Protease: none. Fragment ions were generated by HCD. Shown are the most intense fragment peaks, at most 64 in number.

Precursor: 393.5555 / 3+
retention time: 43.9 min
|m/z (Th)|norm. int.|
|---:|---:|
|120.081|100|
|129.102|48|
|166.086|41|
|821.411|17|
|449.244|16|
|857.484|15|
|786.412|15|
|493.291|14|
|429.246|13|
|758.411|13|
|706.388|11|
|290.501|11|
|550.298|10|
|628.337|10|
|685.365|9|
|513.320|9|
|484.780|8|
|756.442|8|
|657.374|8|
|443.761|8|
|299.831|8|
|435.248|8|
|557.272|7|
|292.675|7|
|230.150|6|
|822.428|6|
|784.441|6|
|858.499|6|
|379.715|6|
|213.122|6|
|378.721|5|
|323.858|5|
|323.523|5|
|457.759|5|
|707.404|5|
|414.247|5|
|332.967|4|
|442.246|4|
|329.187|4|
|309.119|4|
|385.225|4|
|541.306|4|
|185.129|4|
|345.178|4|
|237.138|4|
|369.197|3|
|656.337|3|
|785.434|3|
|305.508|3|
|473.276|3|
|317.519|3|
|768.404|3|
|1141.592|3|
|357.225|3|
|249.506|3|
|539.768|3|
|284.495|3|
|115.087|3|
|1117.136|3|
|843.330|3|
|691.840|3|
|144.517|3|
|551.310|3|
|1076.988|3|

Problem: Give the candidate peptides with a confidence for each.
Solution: KTKDGVREVF [almost certain, 99%]

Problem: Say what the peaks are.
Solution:
ion	m/z
imm. F	120.081
y1	166.086
b2-NH3	213.122
b2	230.150
b4 2+	237.138
y6-NH3 2+	345.178
b8-NH3 2+	449.244
b8 2+	457.759
b4	473.276
y4	550.298
y6	706.388
y7	821.411

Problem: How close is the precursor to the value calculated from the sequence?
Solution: From the calculated m/z, 393.5558, an error of -0.7 ppm follows.

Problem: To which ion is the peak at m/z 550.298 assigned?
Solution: m/z 550.298 is identified as y4, representing the last 4 residues (REVF), charge 1+.